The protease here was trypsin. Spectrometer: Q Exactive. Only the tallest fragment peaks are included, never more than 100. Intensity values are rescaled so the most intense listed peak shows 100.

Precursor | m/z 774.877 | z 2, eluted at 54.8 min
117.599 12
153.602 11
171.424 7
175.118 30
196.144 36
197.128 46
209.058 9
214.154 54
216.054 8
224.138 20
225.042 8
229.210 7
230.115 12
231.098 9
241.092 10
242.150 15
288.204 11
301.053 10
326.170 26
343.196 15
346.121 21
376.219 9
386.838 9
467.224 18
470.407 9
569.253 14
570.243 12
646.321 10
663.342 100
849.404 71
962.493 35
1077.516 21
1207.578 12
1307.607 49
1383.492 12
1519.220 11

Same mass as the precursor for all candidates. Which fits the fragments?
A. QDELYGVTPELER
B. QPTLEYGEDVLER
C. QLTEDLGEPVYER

Option: C; peptide: QLTEDLGEPVYER. Matches (b and y ions) = 1 for A, 1 for B and 9 for C.

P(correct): 99%
Peaks accounted for: 175.118 (y1), 467.224 (y3), 663.342 (y5), 849.404 (y7), 962.493 (y8), 1077.516 (y9), 1307.607 (y11), 242.150 (b2), 343.196 (b3), 646.321 (y5-NH3), 224.138 (b2-H2O), 326.170 (b3-NH3), 569.253 (b5-H2O), 570.243 (b5-NH3), 214.154 (a2), 197.128 (PV internal), 231.098 (TE internal), 346.121 (TED internal)